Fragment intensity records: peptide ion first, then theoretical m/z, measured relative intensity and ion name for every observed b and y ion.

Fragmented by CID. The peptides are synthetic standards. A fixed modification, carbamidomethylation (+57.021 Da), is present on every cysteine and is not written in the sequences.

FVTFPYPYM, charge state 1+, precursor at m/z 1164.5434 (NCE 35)
410.174	38	y3
495.260	3	b4
573.238	5	y4
670.291	100	y5
755.376	19	b6
817.359	31	y6
852.429	1	b7
918.407	15	y7
1015.492	15	b8

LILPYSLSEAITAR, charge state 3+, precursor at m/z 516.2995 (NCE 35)
174.106	3	y3++
175.119	14	y1
227.175	38	b2
230.648	3	y4++
246.156	5	y2
330.687	8	y6++
340.259	32	b3
347.204	15	y3
374.203	12	y7++
430.745	5	y8++
437.312	8	b4
460.288	51	y4
474.261	9	y9++
531.325	22	y5
555.793	5	y10++
600.376	9	b5
604.320	62	y11++
660.367	100	y6
687.408	15	b6
717.404	5	y13++
747.400	8	y7
800.492	11	b7
887.524	3	b8
947.516	2	y9
1016.566	9	b9
1087.603	6	b10

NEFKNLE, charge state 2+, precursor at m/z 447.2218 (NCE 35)
148.060	11	y1
244.093	36	b2
261.145	3	y2
373.695	4	b6++
375.187	2	y3
390.200	4	y6++
391.161	11	b3
503.282	17	y4
519.256	1	b4
633.299	4	b5
650.351	100	y5
746.383	19	b6
779.393	2	y6

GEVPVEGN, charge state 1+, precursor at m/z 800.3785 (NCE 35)
319.125	3	y3
383.193	5	b4
482.261	5	b5
515.246	100	y5
611.304	18	b6
614.314	7	y6
668.325	14	b7

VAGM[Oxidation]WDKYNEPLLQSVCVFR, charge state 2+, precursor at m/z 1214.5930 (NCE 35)
581.286	40	y4
676.276	20	b6
767.387	80	y6
895.445	80	y7
967.434	40	b8
1008.530	40	y8
1081.477	20	b9
1129.540	80	y18++
1218.666	100	y10
1347.709	40	y11
1461.752	80	y12
1624.815	80	y13
1752.910	40	y14

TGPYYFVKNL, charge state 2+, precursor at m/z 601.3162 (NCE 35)
246.145	10	y2
256.129	2	b3
374.240	24	y3
392.224	1	y6++
419.193	7	b4
473.308	11	y4
478.747	1	b8++
522.282	100	y8++
535.769	28	b9++
550.792	4	y9++
582.256	13	b5
620.377	23	y5
729.324	8	b6
783.440	23	y6
828.393	28	b7
946.503	5	y7
956.488	23	b8
1043.556	4	y8
1070.531	6	b9

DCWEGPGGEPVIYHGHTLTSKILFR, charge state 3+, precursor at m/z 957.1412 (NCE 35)
276.065	1	b2
462.144	4	b3
591.187	3	b4
636.875	2	y11++
648.208	3	b5
705.404	2	y12++
763.482	1	y6
786.936	4	y13++
799.341	2	b14++
802.282	1	b7
827.851	2	b15++
843.478	6	y14++
864.530	4	y7
893.012	5	y15++
896.381	2	b16++
941.539	36	y16++
946.905	1	b17++
977.614	2	y8
988.346	4	b9
1003.447	2	b18++
1006.060	4	y17++
1034.571	15	y18++
1053.971	2	b19++
1063.081	9	y19++
1078.662	2	y9
1085.399	1	b10
1097.487	1	b20++
1111.608	71	y20++
1140.118	100	y21++
1161.534	1	b21++
1184.468	2	b11
1204.640	29	y22++
1218.076	2	b22++
1272.742	2	y11
1297.552	12	b12
1348.152	2	b24++

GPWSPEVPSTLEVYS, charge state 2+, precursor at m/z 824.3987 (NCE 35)
269.113	4	y2
341.161	1	b3
428.193	4	b4
497.224	1	y4
610.308	1	y5
654.288	3	b6
711.356	3	y6
753.357	88	b7
798.388	4	y7
850.409	3	b8
895.441	100	y8
937.441	2	b9
994.509	6	y9
1038.489	2	b10
1151.573	4	b11
1220.604	10	y11
1280.616	3	b12
1307.637	2	y12
1379.684	12	b13